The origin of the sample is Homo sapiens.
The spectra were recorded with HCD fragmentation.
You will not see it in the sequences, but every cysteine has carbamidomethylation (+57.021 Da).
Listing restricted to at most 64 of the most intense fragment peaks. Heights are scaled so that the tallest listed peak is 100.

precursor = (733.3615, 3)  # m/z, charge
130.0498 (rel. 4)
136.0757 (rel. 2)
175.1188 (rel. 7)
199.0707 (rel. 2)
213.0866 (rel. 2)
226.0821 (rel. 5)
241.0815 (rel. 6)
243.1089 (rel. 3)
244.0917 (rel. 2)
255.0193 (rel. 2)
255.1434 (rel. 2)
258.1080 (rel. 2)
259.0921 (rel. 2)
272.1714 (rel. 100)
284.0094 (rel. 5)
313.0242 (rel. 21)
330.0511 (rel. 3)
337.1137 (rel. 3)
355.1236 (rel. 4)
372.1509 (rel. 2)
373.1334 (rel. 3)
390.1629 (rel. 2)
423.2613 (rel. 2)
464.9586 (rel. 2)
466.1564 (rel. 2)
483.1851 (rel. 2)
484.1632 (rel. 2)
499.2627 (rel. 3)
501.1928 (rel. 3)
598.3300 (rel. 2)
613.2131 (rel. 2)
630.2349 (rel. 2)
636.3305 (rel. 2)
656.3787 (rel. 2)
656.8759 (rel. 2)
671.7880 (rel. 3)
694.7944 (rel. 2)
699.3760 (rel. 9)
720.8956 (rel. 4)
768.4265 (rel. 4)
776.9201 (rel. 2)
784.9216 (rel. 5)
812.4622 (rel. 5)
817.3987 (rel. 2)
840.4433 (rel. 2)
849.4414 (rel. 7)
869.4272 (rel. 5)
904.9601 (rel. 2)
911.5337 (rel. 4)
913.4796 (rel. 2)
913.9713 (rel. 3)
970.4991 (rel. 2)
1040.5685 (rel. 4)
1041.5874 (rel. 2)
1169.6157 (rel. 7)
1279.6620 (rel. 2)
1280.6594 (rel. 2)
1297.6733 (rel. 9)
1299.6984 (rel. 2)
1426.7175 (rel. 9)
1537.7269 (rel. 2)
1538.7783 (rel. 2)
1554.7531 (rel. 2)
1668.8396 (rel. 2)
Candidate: [Acetyl]-SENQEQEEVITVRVQDPR
Reliability: very strong
Mods: acetylation on the N-terminus | Precursor error: +0.7 ppm | Intensity explained: 57% | Backbone bonds with an ion: 8 of 17 | Organism: Homo sapiens | Order taken from the database: E7-D16
Annotation: {"y1": 175.1188, "y2": 272.1714, "y12²⁺": 720.8956, "y13²⁺": 784.9216, "y14²⁺": 849.4414, "y15²⁺": 913.4796, "y16²⁺": 970.4991, "b1": 130.0498, "b2": 259.0921, "b3": 373.1334, "b4": 501.1928, "b5": 630.2349, "y2-NH3": 255.1434, "y14-H2O²⁺": 840.4433, "y15-NH3²⁺": 904.9601, "b2-H2O": 241.0815, "b3-H2O": 355.1236, "b4-H2O": 483.1851, "b4-NH3": 484.1632, "b5-NH3": 613.2131, "internal DP": 213.0866, "internal EN-H2O": 226.0821, "internal NQ": 243.1089, "internal EN": 244.0917, "internal QE": 258.1080, "internal ENQ": 372.1509, "internal RVQD": 499.2627}